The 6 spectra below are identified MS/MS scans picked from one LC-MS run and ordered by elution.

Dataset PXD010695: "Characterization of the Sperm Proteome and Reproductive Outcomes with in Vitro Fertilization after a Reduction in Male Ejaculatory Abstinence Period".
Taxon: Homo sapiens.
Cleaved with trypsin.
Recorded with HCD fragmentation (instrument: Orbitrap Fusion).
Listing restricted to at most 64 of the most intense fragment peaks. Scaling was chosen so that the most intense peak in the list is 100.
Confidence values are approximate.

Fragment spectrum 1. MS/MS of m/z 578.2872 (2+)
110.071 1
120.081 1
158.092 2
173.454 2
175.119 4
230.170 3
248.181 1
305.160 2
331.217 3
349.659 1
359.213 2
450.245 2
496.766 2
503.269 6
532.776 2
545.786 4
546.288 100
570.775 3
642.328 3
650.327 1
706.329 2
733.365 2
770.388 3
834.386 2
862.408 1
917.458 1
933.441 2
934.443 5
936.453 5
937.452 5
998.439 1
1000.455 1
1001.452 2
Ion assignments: [(175.119, "y1"), (450.245, "y3"), (650.327, "y5"), (359.213, "b1"), (706.329, "b4"), (834.386, "b5"), (158.092, "y1-NH3"), (305.160, "y2-NH3"), (733.365, "y6-CH4SO"), (642.328, "b4-CH4SO"), (770.388, "b5-CH4SO"), (917.458, "b6-CH4SO"), (331.217, "a1"), (546.288, "precursor-CH4SO^2"), (120.081, "immonium F"), (230.170, "cleaved tag")]
Ranked matches:
#1 [TMT6plex]-EM[Oxidation]AEQFR | probable

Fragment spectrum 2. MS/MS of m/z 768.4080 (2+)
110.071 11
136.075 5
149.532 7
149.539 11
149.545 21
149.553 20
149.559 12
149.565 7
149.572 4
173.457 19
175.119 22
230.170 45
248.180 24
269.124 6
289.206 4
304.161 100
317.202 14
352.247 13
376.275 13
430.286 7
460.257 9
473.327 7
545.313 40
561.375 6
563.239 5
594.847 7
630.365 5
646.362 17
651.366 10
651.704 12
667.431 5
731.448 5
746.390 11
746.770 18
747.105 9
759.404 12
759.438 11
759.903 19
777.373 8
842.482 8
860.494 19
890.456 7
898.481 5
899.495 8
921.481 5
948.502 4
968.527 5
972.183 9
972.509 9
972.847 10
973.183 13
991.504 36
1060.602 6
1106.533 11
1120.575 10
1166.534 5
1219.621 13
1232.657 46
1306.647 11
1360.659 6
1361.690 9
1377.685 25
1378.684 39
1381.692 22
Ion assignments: [(175.119, "y1"), (304.161, "y2"), (563.239, "y5"), (777.373, "y7"), (890.456, "y8"), (991.504, "y9"), (1106.533, "y10"), (1219.621, "y11"), (317.202, "b1"), (430.286, "b2"), (545.313, "b3"), (646.362, "b4"), (759.438, "b5"), (860.494, "b6"), (1060.602, "b8"), (1232.657, "b10"), (1361.690, "b11"), (842.482, "b6-H2O"), (289.206, "a1"), (731.448, "a5"), (759.404, "precursor-H2O^2"), (230.170, "cleaved tag"), (759.903, "precursor-H2O^2 M+1")]
Ranked matches:
#1 [TMT6plex]-SLDTITLSGDER | secure

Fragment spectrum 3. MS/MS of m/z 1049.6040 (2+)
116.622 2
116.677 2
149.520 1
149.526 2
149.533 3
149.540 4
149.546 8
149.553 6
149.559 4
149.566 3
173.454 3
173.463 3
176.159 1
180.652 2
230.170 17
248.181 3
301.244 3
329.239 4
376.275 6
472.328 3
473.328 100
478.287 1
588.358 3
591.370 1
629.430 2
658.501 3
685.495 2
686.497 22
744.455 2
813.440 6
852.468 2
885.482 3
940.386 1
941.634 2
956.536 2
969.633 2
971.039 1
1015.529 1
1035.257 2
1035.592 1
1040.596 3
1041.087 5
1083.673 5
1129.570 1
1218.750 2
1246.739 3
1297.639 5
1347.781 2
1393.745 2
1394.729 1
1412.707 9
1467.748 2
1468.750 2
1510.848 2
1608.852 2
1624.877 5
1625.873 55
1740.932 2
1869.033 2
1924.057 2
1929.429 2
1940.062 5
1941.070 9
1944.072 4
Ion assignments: [(376.275, "y1"), (473.328, "y2"), (588.358, "y3"), (852.468, "y5"), (1015.529, "y6"), (1129.570, "y7"), (1412.707, "y9"), (885.482, "y10^2"), (329.239, "b1"), (686.497, "b2"), (969.633, "b4"), (1083.673, "b5"), (1246.739, "b6"), (1347.781, "b7"), (1510.848, "b8"), (1625.873, "b9"), (813.440, "b9^2"), (1297.639, "y8-H2O"), (1608.852, "b9-NH3"), (301.244, "a1"), (658.501, "a2"), (941.634, "a4"), (1040.596, "precursor-H2O^2"), (1041.087, "precursor-NH3^2"), (230.170, "cleaved tag")]
Ranked matches:
#1 [TMT6plex]-VK[TMT6plex]PWNYTYDPK[TMT6plex] | secure

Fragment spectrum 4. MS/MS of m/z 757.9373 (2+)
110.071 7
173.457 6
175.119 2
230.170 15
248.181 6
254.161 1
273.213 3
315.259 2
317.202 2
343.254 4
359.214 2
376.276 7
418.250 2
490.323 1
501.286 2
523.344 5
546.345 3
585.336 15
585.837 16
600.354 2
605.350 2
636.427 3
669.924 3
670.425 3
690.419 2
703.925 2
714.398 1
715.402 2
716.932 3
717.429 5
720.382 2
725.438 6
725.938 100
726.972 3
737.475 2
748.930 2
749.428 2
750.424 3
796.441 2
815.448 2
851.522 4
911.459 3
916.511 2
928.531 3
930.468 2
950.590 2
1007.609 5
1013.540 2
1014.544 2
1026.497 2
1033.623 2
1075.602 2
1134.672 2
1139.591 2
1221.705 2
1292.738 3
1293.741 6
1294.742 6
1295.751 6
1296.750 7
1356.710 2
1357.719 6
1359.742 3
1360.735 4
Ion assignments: [(376.276, "y1"), (523.344, "y2"), (636.427, "y3"), (737.475, "y4"), (851.522, "y5"), (950.590, "y6"), (317.202, "b1"), (418.250, "b2"), (1139.591, "b8"), (1033.623, "y7-CH4SO"), (1134.672, "y8-CH4SO"), (501.286, "b3-CH4SO"), (600.354, "b4-CH4SO"), (714.398, "b5-CH4SO"), (815.448, "b6-CH4SO"), (928.531, "b7-CH4SO"), (1075.602, "b8-CH4SO"), (725.938, "precursor-CH4SO^2"), (748.930, "precursor-H2O^2"), (749.428, "precursor-NH3^2"), (230.170, "cleaved tag")]
Ranked matches:
#1 [TMT6plex]-STM[Oxidation]VNTLFK[TMT6plex] | probable

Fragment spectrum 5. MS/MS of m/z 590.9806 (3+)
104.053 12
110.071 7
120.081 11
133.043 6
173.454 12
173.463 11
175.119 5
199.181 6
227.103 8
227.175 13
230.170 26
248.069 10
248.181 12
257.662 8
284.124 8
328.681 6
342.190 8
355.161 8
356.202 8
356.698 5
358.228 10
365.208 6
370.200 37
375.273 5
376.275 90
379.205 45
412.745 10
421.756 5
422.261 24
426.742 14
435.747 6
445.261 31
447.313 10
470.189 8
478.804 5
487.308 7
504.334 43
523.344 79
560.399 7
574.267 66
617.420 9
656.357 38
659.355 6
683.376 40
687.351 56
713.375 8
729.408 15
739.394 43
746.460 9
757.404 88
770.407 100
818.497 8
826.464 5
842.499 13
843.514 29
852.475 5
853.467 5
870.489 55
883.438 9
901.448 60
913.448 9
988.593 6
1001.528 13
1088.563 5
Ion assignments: [(376.275, "y1"), (523.344, "y2"), (683.376, "y3"), (342.190, "y3^2"), (770.407, "y4"), (901.448, "y5"), (358.228, "b1"), (445.261, "b2"), (656.357, "b4"), (757.404, "b5"), (870.489, "b6"), (1001.528, "b7"), (1088.563, "b8"), (883.438, "y5-H2O"), (739.394, "b5-H2O"), (852.475, "b6-H2O"), (853.467, "b6-NH3"), (729.408, "a5"), (842.499, "a6"), (248.069, "int(SC[Carbamidomethyl])"), (104.053, "immonium M"), (120.081, "immonium F"), (133.043, "immonium C(cam)"), (230.170, "cleaved tag")]
Ranked matches:
#1 [TMT6plex]-QSPNTLMSC[Carbamidomethyl]FK[TMT6plex] | secure

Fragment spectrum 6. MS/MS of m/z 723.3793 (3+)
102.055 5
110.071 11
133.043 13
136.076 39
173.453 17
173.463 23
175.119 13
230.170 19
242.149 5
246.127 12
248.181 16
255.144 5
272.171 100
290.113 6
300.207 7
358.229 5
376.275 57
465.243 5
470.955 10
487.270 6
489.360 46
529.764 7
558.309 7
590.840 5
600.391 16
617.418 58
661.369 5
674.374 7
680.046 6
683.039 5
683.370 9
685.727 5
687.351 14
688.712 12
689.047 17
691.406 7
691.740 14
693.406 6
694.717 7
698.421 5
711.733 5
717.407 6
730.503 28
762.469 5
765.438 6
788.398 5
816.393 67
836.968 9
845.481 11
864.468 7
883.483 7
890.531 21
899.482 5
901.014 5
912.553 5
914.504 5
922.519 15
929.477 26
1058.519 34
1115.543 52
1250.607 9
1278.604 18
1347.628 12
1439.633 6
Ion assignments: [(376.275, "y1"), (489.360, "y2"), (617.418, "y3"), (730.503, "y4"), (890.531, "y5"), (358.229, "b1"), (487.270, "b2"), (558.309, "b3"), (687.351, "b4"), (816.393, "b5"), (929.477, "b6"), (1058.519, "b7"), (1115.543, "b8"), (1278.604, "b9"), (600.391, "y3-NH3"), (788.398, "a5"), (1250.607, "a9"), (242.149, "int(IQ)"), (102.055, "immonium E"), (133.043, "immonium C(cam)"), (136.076, "immonium Y"), (230.170, "cleaved tag")]
Ranked matches:
#1 [TMT6plex]-QEAEELEGYC[Carbamidomethyl]IQLK[TMT6plex] | secure